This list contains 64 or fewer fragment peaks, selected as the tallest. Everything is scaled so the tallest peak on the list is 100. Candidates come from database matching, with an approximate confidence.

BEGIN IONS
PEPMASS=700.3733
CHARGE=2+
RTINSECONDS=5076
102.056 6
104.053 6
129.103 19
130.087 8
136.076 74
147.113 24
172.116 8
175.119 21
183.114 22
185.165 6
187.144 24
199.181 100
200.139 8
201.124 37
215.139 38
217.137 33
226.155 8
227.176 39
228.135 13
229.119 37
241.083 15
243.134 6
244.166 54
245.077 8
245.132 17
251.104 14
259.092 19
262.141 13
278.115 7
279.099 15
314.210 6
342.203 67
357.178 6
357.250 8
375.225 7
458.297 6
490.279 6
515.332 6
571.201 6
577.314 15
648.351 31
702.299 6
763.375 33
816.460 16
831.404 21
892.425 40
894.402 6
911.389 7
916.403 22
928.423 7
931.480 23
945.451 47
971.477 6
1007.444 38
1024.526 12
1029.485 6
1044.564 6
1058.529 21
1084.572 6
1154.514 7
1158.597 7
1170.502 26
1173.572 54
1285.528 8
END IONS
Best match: LLDINDEETLPK
Probability: 99%
Modified residues: none
Formula: C61H102N14O23
Monoisotopic mass: 1398.7242 Da
Precursor mass error: +5.6 ppm
Explained intensity: 38%
Cleavages seen: 8 of 11
From protein: Kinesin-like protein KIF23 (Kif23, E9Q5G3)
Protein positions: 486-497
Organism: Mus musculus
Observed mass: 1398.732 Da
Order not fixed by the main ion series: D6-E8
Peak assignments:
y1 +K: 147.113
y2 +P: 244.166
y3 +L: 357.250
y4 +T: 458.297
y7 +DEE: 831.404
y8 +N: 945.451
y9 +I: 1058.529
y10 +D: 1173.572
b2 +LL: 227.176
b3 +D: 342.203
y1-H2O: 129.103
y1-NH3: 130.087
y2-H2O: 226.155
y8-NH3: 928.423
a2: 199.181
a3: 314.210
immonium E: 102.056

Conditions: The analysed material came from Mus musculus. The sample: strain: EL4; tumor type: T cell lymphoma; extract: membrane-enriched fraction. Digestion was done with trypsin. Mass spectrometer Q Exactive, fragmentation HCD.